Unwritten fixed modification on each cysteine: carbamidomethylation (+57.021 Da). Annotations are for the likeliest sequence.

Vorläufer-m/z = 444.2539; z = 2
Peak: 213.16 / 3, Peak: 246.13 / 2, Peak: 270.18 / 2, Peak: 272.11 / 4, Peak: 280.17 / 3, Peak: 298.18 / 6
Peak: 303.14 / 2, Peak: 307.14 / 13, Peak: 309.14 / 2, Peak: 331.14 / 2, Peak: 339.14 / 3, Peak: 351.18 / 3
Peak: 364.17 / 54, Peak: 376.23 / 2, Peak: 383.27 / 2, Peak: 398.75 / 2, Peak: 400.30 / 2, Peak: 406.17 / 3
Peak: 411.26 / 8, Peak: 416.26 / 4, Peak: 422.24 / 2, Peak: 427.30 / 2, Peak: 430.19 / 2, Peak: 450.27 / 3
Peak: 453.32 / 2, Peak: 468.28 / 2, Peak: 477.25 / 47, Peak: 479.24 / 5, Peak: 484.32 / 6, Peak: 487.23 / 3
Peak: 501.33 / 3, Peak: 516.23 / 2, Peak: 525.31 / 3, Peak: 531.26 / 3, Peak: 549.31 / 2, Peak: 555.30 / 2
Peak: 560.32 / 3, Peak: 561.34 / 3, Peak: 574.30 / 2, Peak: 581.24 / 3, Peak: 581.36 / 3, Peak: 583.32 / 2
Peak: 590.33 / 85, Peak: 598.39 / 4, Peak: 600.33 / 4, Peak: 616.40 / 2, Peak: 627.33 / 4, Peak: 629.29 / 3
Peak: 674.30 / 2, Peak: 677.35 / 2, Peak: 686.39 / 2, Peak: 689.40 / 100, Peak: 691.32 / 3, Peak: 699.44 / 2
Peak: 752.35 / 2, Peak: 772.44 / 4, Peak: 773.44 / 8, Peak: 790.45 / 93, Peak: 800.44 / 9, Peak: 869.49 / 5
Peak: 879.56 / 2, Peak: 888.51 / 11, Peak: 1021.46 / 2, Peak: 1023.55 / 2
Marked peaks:
- y6, 689.40
- y7, 790.45
- y5, 590.33
- y3, 364.17
- y4, 477.25
- y2, 307.14
- b4, 411.26
- b3, 298.18
- y7-H2O, 772.44
- b3-H2O, 280.17
- b6, 581.36
- a4, 383.27
- internal-IGC, 331.14
- a3, 270.18
Top candidate: PTVLIGCK
Estimated probability: 99%
PTMs: only the fixed ones
Formula: C39H70N10O11S
Precursor error: -1.6 ppm
Cleavages seen: 6 of 7
Protein: Rho-related GTP-binding protein RhoF (Rhof, Q8BYP3)
Organism: Mus musculus
Termini: one end was not made by the enzyme

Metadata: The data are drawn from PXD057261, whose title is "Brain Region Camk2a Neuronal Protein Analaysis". The biological material was derived from Mus musculus. Sample conditions: extract: BONCAT-labelled protein enrichment (DBCO beads). Digested with trypsin. The spectra were recorded on timsTOF Pro.